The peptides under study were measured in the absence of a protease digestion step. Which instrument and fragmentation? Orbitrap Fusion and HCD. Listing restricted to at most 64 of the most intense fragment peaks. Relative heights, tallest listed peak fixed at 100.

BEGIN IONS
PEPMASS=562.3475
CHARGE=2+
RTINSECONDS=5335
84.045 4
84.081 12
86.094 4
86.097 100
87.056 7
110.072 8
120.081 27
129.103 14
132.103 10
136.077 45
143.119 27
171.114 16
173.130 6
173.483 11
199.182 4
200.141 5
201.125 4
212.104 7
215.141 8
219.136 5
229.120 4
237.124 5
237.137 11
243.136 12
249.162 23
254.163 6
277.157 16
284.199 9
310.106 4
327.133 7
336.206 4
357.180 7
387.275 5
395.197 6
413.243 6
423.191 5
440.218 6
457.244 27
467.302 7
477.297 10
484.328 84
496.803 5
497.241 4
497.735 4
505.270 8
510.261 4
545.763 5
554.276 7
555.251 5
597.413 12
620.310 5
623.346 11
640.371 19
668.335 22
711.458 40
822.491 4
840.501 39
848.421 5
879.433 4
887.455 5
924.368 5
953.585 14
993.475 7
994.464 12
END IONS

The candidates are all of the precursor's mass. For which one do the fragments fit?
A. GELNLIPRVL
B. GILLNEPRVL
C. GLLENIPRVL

Select C (GLLENIPRVL). The b and y ions that match come to 6 for A, 10 for B and 13 for C.

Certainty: secure
Peak identities: immonium E-H2O (84.045) | immonium L/I (86.097) | immonium N (87.056) | y1 (132.103) | a2 (143.119) | b2 (171.114) | int LE-CO (215.141) | int LE (243.136) | int PR (254.163) | b3 (284.199) | int LEN (357.180) | y3 (387.275) | b4 (413.243) | y4-NH3 (467.302) | y8 2+ (477.297) | y4 (484.328) | b9 2+ (496.803) | b5-NH3 (510.261) | y5 (597.413) | b6-NH3 (623.346) | b6 (640.371) | y6 (711.458) | y7-H2O (822.491) | y7 (840.501) | y8 (953.585)
Likely also present: YLLDYPNNL, charge 2, m/z 562.79; its peaks: b2 (277.157) | y4 (457.244) | b4 (505.270) | y5 (620.310) | b5 (668.335) | y7 (848.421) | b7 (879.433) | b8 (993.475)